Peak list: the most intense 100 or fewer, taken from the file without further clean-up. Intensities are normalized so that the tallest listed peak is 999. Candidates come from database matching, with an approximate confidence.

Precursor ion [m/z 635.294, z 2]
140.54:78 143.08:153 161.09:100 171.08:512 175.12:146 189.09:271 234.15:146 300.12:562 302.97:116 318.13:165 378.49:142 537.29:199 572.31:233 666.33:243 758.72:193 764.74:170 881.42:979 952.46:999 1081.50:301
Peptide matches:
  STEASQETTTSK: 0.99
Elemental formula: C49H84N14O25
Monoisotopic mass: 1268.5732 Da
Share of listed intensity explained: 78%
Bonds covered: 6 of 11
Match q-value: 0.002
Measured neutral mass: 1268.573 Da
Order not fixed by the main ion series: S1-T2, S5-Q6, S11-K12
Fragment assignments:
161.09 → a(2)
171.08 → b(2)-18
189.09 → b(2)
234.15 → y(2)
300.12 → b(3)-18
318.13 → b(3)
537.29 → y(5)
666.33 → y(6)
881.42 → y(8)
952.46 → y(9)
1081.50 → y(10)

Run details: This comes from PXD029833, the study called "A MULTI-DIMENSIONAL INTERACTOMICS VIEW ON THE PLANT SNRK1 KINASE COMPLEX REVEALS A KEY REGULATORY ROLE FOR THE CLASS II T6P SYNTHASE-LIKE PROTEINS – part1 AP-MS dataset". Taxon: Arabidopsis thaliana. Peptides were produced with trypsin as the protease.